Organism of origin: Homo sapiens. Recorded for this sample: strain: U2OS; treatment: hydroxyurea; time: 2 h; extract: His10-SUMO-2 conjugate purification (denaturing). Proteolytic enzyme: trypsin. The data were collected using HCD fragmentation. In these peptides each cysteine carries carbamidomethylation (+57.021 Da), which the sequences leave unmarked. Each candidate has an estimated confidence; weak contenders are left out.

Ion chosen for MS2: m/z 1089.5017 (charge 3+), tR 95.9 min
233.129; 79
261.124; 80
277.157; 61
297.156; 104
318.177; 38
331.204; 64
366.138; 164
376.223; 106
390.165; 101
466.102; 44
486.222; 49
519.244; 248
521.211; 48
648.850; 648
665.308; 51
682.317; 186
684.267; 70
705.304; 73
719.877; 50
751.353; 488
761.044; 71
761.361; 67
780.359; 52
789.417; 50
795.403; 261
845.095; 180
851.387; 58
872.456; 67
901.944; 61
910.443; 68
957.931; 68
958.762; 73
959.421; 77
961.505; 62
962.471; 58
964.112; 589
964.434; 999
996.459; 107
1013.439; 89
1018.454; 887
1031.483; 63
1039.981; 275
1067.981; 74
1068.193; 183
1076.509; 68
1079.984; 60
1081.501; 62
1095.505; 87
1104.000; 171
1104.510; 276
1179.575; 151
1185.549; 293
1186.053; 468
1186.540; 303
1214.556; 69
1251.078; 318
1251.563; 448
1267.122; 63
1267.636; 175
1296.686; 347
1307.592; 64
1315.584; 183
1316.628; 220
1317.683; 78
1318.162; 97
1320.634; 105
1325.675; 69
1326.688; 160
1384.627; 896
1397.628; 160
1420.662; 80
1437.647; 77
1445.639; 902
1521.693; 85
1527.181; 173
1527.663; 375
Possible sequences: {"IVYPYEMYQSGANLVQCNTRPFDNEEK picked at isotope +1": 0.90}
Modified residues: only the fixed ones
Theoretical neutral mass: 3264.4856 Da
Share of listed intensity explained: 42%
Cleavages seen: 11 of 26
Protein: Lysine-specific demethylase 5C (KDM5C, P41229)
Protein positions: 160-186
Organism: Homo sapiens
Observed mass: 3265.483 Da (M+1 peak)
Order not fixed by the main ion series: I1-V2, P4-Y5, G11-Q16, C17-F22, N24-K27
Annotated peaks:
m/z 376.223: b_3
m/z 390.165: int. PYE
m/z 519.244: y_4
m/z 684.267: int. PYEMY
m/z 705.304: y_11++
m/z 996.459: y_17++
m/z 1018.454: y_25+++
m/z 1031.483: y_18-NH3++
m/z 1039.981: y_18++
m/z 1095.505: y_19-NH3++
m/z 1104.000: y_19++
m/z 1104.510: y_19++ M+1
m/z 1185.549: y_20++
m/z 1186.053: b_20-NH3++
m/z 1251.078: y_21++
m/z 1307.592: b_22-H2O++
m/z 1315.584: y_22++
m/z 1316.628: b_22++
m/z 1384.627: b_12-H2O
m/z 1445.639: y_24++
m/z 1527.181: y_25++